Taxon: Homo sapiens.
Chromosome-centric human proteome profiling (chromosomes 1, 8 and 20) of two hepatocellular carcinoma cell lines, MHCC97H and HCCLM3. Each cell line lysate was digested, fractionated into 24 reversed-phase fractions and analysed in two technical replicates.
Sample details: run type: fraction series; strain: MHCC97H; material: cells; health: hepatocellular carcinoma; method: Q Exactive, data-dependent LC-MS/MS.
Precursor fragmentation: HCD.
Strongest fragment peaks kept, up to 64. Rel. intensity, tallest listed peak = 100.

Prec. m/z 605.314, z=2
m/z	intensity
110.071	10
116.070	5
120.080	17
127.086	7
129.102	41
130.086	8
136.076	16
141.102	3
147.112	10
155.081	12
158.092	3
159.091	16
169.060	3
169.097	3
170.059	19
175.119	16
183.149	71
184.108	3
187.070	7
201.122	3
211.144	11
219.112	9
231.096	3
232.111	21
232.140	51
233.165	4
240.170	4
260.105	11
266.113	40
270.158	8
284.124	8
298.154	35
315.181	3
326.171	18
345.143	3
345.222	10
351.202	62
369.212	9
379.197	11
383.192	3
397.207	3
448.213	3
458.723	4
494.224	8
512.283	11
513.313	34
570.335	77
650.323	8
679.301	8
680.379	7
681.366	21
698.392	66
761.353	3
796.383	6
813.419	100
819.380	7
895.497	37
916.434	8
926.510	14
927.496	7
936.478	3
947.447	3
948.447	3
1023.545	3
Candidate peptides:
  EGPIDQGPAIGR | 99%
Mods: none; Elemental formula: C51H84N16O18; Monoisotopic mass: 1208.6149 Da; Bonds covered: 9 of 11; Observed mass: 1208.613 Da
Marked peaks:
  175.119 y1
  232.140 y2
  345.222 y3
  513.313 y5
  570.335 y6
  698.392 y7
  813.419 y8
  926.510 y9
  1023.545 y10
  512.283 y10(2+)
  187.070 b2
  284.124 b3
  397.207 b4
  158.092 y1-NH3
  681.366 y7-NH3
  169.060 b2-H2O
  266.113 b3-H2O
  379.197 b4-H2O
  494.224 b5-H2O
  679.301 b7-H2O
  369.212 a4
  127.086 int. GP-CO
  141.102 int. PA-CO
  155.081 int. GP
  169.097 int. PA
  183.149 int. PI-CO
  211.144 int. PI
  326.171 int. PID
  383.192 int. GPID